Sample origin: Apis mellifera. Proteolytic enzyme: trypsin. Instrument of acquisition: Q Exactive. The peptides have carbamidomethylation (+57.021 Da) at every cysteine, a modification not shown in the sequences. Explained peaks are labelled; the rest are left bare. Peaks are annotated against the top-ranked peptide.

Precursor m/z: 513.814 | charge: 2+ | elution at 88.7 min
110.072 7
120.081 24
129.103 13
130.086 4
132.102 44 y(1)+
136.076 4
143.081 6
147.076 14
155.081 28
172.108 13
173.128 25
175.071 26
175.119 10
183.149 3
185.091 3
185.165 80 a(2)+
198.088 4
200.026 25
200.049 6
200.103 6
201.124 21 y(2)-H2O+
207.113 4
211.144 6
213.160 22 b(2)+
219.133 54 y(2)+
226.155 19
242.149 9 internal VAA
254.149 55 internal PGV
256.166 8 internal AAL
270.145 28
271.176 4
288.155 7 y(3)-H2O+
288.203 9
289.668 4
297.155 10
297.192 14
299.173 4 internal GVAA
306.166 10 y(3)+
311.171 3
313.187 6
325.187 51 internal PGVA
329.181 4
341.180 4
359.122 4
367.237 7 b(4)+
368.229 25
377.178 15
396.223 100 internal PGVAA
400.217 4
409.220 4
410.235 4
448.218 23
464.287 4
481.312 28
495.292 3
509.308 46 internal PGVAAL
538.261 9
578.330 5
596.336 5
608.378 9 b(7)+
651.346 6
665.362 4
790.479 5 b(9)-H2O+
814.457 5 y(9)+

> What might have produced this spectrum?
VLPGVAALSSL
Estimated probability: 99%